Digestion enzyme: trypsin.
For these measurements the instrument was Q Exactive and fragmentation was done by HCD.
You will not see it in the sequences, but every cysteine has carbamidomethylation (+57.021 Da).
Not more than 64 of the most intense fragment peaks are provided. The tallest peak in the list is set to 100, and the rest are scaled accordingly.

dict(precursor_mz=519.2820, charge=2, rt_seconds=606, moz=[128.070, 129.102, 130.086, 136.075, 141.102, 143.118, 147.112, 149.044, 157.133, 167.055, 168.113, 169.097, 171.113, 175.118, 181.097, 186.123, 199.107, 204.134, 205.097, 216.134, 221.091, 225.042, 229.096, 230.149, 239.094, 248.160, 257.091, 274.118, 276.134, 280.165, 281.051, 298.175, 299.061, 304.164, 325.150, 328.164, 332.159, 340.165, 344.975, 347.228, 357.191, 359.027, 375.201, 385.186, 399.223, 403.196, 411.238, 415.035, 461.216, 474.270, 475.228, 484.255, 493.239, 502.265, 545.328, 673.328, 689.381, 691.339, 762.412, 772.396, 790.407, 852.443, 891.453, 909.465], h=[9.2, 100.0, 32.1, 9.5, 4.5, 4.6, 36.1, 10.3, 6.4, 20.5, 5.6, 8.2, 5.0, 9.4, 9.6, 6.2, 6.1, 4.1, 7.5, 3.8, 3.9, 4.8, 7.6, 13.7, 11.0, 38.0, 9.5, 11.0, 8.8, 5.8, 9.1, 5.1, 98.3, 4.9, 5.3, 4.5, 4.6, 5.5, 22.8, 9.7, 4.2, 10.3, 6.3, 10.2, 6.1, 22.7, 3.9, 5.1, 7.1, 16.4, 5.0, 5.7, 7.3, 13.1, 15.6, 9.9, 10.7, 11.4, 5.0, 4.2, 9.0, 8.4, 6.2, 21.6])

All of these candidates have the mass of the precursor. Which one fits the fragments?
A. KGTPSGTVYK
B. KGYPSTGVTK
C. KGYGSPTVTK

Choice C, KGYGSPTVTK. Per candidate, the matched b and y ions number 5 for A, 10 for B and 12 for C.

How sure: 99%
Annotation: y1 = 147.112 | y2 = 248.160 | y3 = 347.228 | y5 = 545.328 | y7 = 689.381 | y8 = 852.443 | y9 = 909.465 | b2 = 186.123 | b5 = 493.239 | b7 = 691.339 | b8 = 790.407 | b9 = 891.453 | y1-H2O = 129.102 | y1-NH3 = 130.086 | y2-H2O = 230.149 | b2-H2O = 168.113 | b2-NH3 = 169.097 | b3-NH3 = 332.159 | b5-H2O = 475.228 | b7-H2O = 673.328 | b8-H2O = 772.396 | a8 = 762.412 | internal PTV-H2O = 280.165 | internal PTV = 298.175 | internal PTVT = 399.223 | imm(Y) = 136.075